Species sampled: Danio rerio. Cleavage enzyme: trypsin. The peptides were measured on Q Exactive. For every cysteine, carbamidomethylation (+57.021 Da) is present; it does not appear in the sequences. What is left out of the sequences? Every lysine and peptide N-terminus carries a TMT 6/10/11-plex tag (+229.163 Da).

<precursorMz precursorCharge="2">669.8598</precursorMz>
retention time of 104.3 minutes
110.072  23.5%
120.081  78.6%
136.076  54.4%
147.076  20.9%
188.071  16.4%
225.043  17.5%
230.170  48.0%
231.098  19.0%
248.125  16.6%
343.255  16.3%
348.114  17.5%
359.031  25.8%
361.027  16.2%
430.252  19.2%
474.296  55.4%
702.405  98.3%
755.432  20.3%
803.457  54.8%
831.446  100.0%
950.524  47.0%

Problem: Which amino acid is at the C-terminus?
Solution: Glutamine, i.e. Q.

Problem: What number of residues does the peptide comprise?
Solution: 9 residues.

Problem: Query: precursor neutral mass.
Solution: Mass (neutral) 1337.705 Da, computed as (m/z − 1.00728) × 2.

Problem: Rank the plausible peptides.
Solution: IMLDEFITQ
Reliability: firm

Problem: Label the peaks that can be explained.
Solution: 120.08 (imm. F); 147.08 (y1); 230.17 (whole tag); 231.10 (y2-NH3); 248.13 (y2); 343.26 (b1); 474.30 (b2); 702.41 (b4); 803.46 (a5); 831.45 (b5)

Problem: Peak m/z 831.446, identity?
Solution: The signal at m/z 831.446 corresponds to b5, namely the first 5 residues (IMLDE), charge 1+.

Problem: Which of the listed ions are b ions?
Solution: b1, b2, b4 and b5.